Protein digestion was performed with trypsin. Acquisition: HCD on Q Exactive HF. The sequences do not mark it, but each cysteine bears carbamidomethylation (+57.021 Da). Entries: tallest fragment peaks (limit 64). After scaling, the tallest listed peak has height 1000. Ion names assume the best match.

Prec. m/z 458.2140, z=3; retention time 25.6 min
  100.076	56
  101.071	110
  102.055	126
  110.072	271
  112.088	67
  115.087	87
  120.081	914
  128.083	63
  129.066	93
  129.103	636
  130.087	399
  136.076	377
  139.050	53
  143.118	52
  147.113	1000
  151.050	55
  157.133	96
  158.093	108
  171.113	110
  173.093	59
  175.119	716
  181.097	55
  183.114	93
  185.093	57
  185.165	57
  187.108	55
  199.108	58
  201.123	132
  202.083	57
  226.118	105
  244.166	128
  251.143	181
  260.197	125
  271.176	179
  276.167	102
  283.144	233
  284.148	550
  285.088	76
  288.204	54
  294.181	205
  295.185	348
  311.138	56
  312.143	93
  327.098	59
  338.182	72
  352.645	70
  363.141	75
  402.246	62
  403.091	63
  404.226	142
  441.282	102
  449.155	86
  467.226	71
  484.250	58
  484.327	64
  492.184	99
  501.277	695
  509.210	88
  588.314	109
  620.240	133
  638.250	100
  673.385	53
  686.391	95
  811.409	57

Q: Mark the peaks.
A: 175.119 [y1]; 276.167 [y2]; 404.226 [y3]; 501.277 [y4]; 251.143 [y4(2+)]; 588.314 [y5]; 638.250 [b5]; 158.093 [y1-17]; 484.250 [y4-17]; 363.141 [b3-18]; 492.184 [b4-18]; 620.240 [b5-18]; 102.055 [a1]; 509.210 [int. NHEQ]; 101.071 [Q immonium]; 110.072 [H immonium]; 112.088 [R-17 immonium]; 120.081 [F immonium]

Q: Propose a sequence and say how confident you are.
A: ENHEQFSPQTR
Estimated probability: 99%

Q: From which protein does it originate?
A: Aminopeptidase (anp-1, Q22317, Caenorhabditis elegans), residues 660 to 670.

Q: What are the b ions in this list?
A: b5.